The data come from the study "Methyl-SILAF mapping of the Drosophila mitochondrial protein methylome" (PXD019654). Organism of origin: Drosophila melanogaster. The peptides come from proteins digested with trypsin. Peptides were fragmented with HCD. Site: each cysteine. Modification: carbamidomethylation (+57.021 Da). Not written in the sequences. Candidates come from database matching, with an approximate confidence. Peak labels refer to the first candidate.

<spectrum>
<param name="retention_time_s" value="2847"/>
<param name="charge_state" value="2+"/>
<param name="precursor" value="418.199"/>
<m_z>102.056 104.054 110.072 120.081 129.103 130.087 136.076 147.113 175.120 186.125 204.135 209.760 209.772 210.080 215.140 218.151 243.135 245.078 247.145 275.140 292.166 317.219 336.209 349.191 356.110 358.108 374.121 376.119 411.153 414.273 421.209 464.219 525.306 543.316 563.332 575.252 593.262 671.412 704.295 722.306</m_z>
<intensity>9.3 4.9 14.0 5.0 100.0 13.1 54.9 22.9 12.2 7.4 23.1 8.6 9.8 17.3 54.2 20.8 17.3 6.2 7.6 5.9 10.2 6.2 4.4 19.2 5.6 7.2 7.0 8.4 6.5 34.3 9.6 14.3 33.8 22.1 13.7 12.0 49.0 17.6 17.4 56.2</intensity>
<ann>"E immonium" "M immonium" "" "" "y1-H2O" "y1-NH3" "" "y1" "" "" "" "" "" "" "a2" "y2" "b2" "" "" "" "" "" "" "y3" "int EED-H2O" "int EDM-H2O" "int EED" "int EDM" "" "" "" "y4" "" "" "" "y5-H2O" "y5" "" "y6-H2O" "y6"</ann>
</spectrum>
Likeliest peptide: LEEDMAK (confidence 0.99)
PTMs: none; Molecular formula: C34H58N8O14S; Precursor neutral mass: 834.383 Da; Order not shown by the fragments: none
Likely also present: YKEPLGK, 2+, precursor 417.74. Ions: y2 204.135, b2 292.166, y3 317.219, y4 414.273, b3 421.209, y5 543.316, y6 671.412